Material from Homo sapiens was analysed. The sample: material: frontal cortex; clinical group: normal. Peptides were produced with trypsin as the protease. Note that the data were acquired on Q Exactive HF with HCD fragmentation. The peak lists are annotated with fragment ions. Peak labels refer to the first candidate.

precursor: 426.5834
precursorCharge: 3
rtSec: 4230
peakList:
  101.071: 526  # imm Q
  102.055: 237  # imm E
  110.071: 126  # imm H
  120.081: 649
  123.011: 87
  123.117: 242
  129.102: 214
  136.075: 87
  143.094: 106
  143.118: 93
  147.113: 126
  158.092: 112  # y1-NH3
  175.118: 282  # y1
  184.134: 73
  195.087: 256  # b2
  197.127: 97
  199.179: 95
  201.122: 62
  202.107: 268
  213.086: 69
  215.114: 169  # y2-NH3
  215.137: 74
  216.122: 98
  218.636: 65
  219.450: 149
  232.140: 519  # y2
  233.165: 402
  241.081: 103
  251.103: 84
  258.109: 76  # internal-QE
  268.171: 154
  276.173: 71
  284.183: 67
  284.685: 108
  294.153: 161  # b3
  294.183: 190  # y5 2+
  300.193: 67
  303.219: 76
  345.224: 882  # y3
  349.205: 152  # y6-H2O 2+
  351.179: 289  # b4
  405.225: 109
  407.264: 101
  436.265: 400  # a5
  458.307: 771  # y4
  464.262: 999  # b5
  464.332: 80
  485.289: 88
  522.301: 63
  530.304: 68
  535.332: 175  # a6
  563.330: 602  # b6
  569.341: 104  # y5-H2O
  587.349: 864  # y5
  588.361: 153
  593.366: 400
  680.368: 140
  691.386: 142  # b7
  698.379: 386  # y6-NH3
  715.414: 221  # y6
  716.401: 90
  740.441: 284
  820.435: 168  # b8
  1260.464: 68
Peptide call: GHVGLVQELLGR
Certainty: 99%
PTMs: none | Bonds covered: 10 of 11 | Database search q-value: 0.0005 | Species: Homo sapiens | Precursor neutral mass: 1276.728 Da | Residues the ladder does not order: G1-H2